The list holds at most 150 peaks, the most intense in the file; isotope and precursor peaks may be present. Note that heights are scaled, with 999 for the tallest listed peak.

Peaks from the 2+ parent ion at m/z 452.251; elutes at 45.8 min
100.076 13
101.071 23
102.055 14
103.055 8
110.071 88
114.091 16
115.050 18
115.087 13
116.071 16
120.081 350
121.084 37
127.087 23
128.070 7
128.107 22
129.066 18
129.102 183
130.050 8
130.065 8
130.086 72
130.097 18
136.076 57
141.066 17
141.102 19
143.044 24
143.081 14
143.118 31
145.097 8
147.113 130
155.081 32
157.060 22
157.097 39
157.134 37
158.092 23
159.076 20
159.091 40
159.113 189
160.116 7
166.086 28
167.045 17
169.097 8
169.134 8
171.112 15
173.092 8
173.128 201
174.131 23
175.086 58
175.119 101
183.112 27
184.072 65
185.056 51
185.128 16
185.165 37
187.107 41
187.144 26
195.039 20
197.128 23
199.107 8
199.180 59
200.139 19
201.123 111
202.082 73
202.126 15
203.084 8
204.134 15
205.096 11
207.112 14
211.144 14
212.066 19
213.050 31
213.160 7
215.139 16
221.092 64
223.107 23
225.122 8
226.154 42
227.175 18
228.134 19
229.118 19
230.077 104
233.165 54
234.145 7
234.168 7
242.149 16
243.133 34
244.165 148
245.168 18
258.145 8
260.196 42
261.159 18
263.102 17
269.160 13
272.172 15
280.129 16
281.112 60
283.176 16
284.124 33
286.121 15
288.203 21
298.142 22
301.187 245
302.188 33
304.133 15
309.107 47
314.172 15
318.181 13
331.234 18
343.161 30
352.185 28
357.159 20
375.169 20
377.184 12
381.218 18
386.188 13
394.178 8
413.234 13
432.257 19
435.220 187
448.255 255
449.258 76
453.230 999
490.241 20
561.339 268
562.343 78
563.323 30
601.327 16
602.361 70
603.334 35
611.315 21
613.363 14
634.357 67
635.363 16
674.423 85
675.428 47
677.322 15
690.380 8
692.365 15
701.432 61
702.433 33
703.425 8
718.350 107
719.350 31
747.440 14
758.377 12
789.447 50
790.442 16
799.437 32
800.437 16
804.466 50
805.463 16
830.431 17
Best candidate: NDIIFGPK, 0.99
Mods: none; Chemical formula: C42H66N10O12; Intensity explained: 34%; Cleavages seen: 7 of 7; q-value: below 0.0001; Source protein: CP60 (Map60, Q24147); Measured neutral mass: 902.487 Da; Residues whose order the peaks leave open: none
Ions assigned:
147.113  y1
244.165  y2
301.187  y3
448.255  y4
561.339  y5
674.423  y6
789.447  y7
230.077  b2
343.161  b3
129.102  y1-H2O
130.086  y1-NH3
226.154  y2-H2O
283.176  y3-H2O
212.066  b2-H2O
213.050  b2-NH3
202.082  a2
318.181  int. IFG
120.081  imm. F
121.084  imm. F isotope
203.084  a2 isotope
245.168  y2 isotope
302.188  y3 isotope
449.258  y4 isotope
562.343  y5 isotope
675.428  y6 isotope

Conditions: The biological material was derived from Drosophila melanogaster. Cleaved with trypsin. Acquisition details: instrument Q Exactive, fragmentation HCD.